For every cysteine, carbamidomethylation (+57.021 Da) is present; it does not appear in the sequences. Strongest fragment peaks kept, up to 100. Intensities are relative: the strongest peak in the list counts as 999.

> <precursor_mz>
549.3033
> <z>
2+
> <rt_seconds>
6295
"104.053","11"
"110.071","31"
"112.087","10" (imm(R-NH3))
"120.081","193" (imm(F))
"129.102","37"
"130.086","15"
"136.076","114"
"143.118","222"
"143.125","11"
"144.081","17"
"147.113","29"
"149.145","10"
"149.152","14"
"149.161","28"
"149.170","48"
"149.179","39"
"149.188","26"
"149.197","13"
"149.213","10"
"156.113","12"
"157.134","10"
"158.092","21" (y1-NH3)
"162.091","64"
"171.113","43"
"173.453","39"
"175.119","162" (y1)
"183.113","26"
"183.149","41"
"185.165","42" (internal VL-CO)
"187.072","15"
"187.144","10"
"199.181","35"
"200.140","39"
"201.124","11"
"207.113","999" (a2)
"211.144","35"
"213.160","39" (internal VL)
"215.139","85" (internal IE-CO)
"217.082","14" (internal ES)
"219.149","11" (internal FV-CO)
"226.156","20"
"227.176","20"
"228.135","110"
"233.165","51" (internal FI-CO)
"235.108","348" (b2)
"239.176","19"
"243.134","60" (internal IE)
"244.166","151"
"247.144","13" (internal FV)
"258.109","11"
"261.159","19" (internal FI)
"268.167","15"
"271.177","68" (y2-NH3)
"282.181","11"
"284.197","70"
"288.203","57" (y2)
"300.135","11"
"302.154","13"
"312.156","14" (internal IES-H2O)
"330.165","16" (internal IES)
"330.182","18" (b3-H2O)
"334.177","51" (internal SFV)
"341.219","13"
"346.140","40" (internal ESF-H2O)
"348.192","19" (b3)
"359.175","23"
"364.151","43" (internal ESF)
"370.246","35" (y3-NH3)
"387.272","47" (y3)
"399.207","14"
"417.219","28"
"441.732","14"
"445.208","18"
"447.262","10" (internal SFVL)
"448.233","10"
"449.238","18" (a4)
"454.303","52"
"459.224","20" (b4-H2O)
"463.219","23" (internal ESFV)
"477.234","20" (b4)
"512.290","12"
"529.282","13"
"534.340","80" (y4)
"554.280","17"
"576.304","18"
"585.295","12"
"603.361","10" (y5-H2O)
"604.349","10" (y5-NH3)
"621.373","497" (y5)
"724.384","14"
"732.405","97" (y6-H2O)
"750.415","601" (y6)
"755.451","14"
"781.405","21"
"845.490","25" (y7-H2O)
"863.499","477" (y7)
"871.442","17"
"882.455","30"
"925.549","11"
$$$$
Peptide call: SFIESFVLR (0.99)
Calculated mass: 1096.5917 Da; Error: +0.3 ppm; Explained intensity: 70%; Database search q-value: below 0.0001; From protein: DUF4132 domain-containing protein (HMPREF0397_1478, D5RE43); Position in protein: 909-917; Neutral mass: 1096.592 Da

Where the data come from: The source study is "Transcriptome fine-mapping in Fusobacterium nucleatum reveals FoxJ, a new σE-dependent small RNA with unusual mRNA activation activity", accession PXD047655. Species sampled: Fusobacterium nucleatum subsp. nucleatum ATCC 23726. Recorded for this sample: strain: ATCC 23726; material: cells; genome: NZ_CP028109.1. Enzyme used for proteolysis: trypsin. The instrument in this experiment was Orbitrap Fusion; ions were fragmented by HCD.